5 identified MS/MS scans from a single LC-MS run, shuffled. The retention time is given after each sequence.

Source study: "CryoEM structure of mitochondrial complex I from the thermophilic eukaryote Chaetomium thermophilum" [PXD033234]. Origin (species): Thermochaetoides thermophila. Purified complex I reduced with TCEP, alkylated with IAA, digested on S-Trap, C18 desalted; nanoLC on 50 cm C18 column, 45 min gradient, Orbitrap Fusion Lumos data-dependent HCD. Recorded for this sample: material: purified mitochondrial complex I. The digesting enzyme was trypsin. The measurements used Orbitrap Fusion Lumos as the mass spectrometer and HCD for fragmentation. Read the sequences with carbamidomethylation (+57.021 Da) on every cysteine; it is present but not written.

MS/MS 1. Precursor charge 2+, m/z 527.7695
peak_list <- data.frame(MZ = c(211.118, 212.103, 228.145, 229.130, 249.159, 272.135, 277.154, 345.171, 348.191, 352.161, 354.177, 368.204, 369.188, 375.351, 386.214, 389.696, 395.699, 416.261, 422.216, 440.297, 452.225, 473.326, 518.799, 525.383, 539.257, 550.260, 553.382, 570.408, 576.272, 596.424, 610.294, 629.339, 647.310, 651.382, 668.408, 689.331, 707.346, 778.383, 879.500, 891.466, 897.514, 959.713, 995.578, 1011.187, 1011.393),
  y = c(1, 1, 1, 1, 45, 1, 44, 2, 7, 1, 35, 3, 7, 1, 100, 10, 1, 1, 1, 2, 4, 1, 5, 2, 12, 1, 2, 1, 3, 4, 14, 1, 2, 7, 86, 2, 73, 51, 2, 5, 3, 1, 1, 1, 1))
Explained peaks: y4 (452.225) | y5 +S (539.257) | y6 +A (610.294) | y7 +P (707.346) | y7^2 (354.177) | y8 +A (778.383) | y8^2 (389.696) | y9 +L (891.466) | b2 +YL (277.154) | b3 +A (348.191) | y7-H2O (689.331) | y7-H2O^2 (345.171) | a2 (249.159)
Putative IDs:
1. YLAPASGGYR (99%)
Further peaks fit a co-eluting peptide: RALVIDPNR/2 at m/z 527.31, with b2 (228.145) | y3 (386.214) | b4 (440.297) | b5 (553.382) | b6 (668.408) | b8 (879.500) | y8 (897.514)
Eluted at 27.1 min

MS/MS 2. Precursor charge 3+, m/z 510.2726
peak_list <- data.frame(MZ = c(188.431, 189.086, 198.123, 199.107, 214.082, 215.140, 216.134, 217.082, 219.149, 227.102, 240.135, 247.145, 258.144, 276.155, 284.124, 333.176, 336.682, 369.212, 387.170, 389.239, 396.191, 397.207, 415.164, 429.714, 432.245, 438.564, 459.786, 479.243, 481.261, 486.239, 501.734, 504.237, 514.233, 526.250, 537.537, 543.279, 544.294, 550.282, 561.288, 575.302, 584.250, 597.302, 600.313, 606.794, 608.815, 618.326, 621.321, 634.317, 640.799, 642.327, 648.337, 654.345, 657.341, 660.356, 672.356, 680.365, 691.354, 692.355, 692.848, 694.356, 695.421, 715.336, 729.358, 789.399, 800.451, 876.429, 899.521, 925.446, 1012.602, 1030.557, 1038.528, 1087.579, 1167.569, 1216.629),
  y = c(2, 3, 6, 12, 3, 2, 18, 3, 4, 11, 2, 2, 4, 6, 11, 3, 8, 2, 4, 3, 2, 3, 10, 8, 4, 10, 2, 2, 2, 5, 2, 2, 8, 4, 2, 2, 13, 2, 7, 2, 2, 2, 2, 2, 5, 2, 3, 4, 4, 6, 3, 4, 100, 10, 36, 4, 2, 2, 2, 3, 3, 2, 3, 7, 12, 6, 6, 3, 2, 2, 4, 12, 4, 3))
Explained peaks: y2 +EK (276.155) | y3 +I (389.239) | y5 +GE (575.302) | y6 +P (672.356) | y6^2 (336.682) | y7 +K (800.451) | y8 +V (899.521) | y9 +M (1030.557) | y10 +G (1087.579) | y10^2 (544.294) | y11 +E (1216.629) | y11^2 (608.815) | y12^2 +P (657.341) | y12^3 (438.564) | y13^3 +K (481.261) | b2 +SK (216.134) | b7 (729.358) | y2-H2O (258.144) | y6-H2O (654.345) | y12-H2O^2 (648.337) | b2-H2O (198.123) | b2-NH3 (199.107) | b12-H2O^2 (618.326) | int. PE (227.102) | int. PEG (284.124) | int. PGEI (397.207) | int. PEGM (415.164) | int. PEGMV (514.233) | int. PGEIE (526.250) | int. PEGMVK (642.327)
Putative IDs:
1. SKPEGMVKPGEIEK (99%)
Eluted at 24.2 min

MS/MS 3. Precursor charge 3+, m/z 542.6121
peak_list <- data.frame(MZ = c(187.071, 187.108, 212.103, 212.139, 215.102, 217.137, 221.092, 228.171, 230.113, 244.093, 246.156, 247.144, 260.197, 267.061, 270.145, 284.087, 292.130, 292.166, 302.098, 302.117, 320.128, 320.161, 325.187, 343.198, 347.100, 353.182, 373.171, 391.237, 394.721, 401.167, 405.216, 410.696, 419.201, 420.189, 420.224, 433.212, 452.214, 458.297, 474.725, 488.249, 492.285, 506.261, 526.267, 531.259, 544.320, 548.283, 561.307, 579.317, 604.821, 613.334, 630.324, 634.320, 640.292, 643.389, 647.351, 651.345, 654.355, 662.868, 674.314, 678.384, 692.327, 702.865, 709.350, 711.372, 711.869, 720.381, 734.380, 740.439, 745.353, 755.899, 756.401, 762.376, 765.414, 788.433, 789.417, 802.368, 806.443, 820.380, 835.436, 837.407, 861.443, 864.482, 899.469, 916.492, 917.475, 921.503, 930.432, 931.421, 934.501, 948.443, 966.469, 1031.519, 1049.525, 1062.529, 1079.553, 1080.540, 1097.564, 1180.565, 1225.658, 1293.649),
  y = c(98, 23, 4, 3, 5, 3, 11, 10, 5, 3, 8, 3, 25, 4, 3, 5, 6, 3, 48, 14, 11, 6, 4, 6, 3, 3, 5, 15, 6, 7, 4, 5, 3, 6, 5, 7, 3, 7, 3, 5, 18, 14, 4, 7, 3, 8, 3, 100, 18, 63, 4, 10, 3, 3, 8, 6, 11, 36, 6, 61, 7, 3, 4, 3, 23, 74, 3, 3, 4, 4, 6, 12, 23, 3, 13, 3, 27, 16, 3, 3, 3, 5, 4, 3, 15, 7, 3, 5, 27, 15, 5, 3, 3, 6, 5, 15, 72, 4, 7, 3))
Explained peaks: y2 +IK (260.197) | y3 +M (391.237) | y4 +T (492.285) | y5 +S (579.317) | y6 +V (678.384) | y7 +Q (806.443) | y8 +Q (934.501) | y9 +Y (1097.564) | y10 +K (1225.658) | y10^2 (613.334) | y11^2 +V (662.868) | y12^2 +D (720.381) | y13^2 +A (755.899) | b2 +DA (187.071) | b3 +D (302.098) | b4 +V (401.167) | b6 +KY (692.327) | b7 +Q (820.380) | b7^2 (410.696) | b8 +Q (948.443) | b8^2 (474.725) | y5-H2O (561.307) | y7-H2O (788.433) | y7-NH3 (789.417) | y7-H2O^2 (394.721) | y8-H2O (916.492) | y8-NH3 (917.475) | y9-H2O (1079.553) | y9-NH3 (1080.540) | y10-NH3^2 (604.821) | y11-NH3^2 (654.355) | y12-H2O^2 (711.372) | y12-NH3^2 (711.869) | b3-H2O (284.087) | b6-H2O (674.314) | b7-H2O (802.368) | b8-H2O (930.432) | b8-NH3 (931.421) | a4 (373.171) | int. VS (187.108) | int. DV (215.102) | int. VK (228.171) | int. YQ (292.130) | int. KY (292.166) | int. STM-H2O (302.117) | int. STM (320.128) | int. DVK (343.198) | int. YQQ (420.189) | int. KYQ (420.224) | int. STMI (433.212) | int. DVKY (506.261) | int. KYQQ (548.283) | y13^2 iso1 (756.401)
Putative IDs:
1. DADVKYQQVSTMIK (99%)
Eluted at 32.9 min

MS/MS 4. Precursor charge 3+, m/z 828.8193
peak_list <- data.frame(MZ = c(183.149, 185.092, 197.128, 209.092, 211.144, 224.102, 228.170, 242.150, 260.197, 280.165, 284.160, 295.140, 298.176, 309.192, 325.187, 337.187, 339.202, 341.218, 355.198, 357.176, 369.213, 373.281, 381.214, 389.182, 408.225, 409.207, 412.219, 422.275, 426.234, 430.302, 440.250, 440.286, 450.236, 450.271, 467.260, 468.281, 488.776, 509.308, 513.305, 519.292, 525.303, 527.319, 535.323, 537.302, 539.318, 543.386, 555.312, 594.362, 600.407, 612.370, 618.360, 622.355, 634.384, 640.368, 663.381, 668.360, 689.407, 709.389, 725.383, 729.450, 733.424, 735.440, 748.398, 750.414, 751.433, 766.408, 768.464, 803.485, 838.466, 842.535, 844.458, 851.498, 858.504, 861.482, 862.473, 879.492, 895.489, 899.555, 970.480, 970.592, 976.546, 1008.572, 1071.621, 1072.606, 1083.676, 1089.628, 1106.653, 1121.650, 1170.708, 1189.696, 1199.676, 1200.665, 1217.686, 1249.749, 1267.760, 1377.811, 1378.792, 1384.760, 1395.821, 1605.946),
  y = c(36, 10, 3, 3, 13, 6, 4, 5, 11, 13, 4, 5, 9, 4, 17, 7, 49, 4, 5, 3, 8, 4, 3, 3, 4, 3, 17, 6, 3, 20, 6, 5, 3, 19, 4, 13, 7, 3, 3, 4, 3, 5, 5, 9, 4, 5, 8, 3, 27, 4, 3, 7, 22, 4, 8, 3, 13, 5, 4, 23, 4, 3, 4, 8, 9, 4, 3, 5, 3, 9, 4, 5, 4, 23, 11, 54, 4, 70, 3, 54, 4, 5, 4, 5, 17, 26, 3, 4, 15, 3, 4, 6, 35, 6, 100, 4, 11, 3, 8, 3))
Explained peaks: y2 +LK (260.197) | y3 +I (373.281) | y4 +G (430.302) | y5 +I (543.386) | y6 +G (600.407) | y7 +E (729.450) | y8 +L (842.535) | y9 +G (899.555) | y10 +A (970.592) | y11 +L (1083.676) | y12 +S (1170.708) | y13 +P (1267.760) | y13^2 (634.384) | y14 +Q (1395.821) | y16 +PI (1605.946) | y16^2 (803.485) | b4 (355.198) | b5 +I (468.281) | b6 +S (555.312) | b8 +PV (751.433) | b9 +Q (879.492) | b10 +P (976.546) | b11 +I (1089.628) | b12 +Q (1217.686) | y13-H2O (1249.749) | y14-H2O (1377.811) | y14-NH3 (1378.792) | y14-H2O^2 (689.407) | y17-H2O^2 (858.504) | b4-H2O (337.187) | b5-H2O (450.271) | b6-H2O (537.302) | b8-H2O (733.424) | b9-H2O (861.482) | b9-NH3 (862.473) | b11-H2O (1071.621) | b11-NH3 (1072.606) | b12-H2O (1199.676) | b12-NH3 (1200.665) | a5 (440.286) | a6 (527.319) | a9 (851.498) | a12 (1189.696) | int. PI-CO (183.149) | int. PS (185.092) | int. PV (197.128) | int. PI (211.144) | int. IQ (242.150) | int. PSI-H2O (280.165) | int. SPV (284.160) | int. PSI (298.176) | int. PVQ (325.187) | int. QPI (339.202) | int. GIGI (341.218) | int. GLEG (357.176) | int. PSLA (369.213) | int. SPVQ (412.219) | int. IQPS (426.234) | int. QPIQ (467.260) | int. PVQPI (535.323) | int. PSLAGL (539.318) | int. PVQPIQ (663.381)
Putative IDs:
1. LGPSISPVQPIQPSLAGLEGIGILK (99%)
Eluted at 53.7 min

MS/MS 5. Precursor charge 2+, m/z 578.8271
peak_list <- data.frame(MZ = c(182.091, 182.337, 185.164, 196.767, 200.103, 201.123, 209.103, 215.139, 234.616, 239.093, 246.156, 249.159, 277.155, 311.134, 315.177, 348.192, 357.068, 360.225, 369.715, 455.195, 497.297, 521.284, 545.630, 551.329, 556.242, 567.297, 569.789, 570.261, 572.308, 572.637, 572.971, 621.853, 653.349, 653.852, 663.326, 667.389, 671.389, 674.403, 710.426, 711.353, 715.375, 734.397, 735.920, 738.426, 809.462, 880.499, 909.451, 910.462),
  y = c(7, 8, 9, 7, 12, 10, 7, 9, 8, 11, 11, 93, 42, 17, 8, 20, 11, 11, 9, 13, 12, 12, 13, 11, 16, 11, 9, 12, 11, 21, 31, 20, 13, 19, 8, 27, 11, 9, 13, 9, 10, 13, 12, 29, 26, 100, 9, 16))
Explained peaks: y3 +NVK (360.225) | y6 +GHL (667.389) | y7 +A (738.426) | y7^2 (369.715) | y8 +A (809.462) | y9 +A (880.499) | y10^2 +L (497.297) | b2 +YL (277.155) | b3 +A (348.192) | a2 (249.159) | int. AAG (200.103)
Putative IDs:
1. YLAAAGHLNVK (99%)
Eluted at 28.1 min